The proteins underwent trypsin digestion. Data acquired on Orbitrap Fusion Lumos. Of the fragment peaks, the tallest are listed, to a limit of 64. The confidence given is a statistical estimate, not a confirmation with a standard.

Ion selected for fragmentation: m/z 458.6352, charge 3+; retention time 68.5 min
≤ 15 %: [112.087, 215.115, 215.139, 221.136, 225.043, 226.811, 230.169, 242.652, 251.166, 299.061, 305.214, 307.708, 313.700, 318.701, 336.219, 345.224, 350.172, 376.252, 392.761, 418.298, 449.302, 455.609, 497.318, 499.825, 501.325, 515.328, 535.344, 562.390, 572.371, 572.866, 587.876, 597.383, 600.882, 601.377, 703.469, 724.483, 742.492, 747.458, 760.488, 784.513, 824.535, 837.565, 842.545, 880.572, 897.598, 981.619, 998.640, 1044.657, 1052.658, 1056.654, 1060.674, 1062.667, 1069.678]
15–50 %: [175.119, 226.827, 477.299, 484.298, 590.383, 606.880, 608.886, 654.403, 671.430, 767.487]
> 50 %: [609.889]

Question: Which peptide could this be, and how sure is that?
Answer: {"(tmtpro)-ATLLGLGLRR": "99%"}

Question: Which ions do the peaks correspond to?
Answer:
112.087: R-NH3 immonium
175.119: y1
215.139: int. TL
242.652: y4-NH3++
251.166: y4++
305.214: tag ion
307.708: y5++
336.219: y6++
376.252: b1
392.761: y7++
449.302: y8++
477.299: b2
484.298: y4-NH3
499.825: y9++
501.325: y4
562.390: a3
572.371: b3-H2O
590.383: b3
597.383: y5-NH3
654.403: y6-NH3
671.430: y6
703.469: b4
760.488: b5
767.487: y7-NH3
784.513: y7
880.572: y8-NH3
897.598: y8
981.619: y9-NH3
998.640: y9

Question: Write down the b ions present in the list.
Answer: b1, b2, b3, b4 and b5.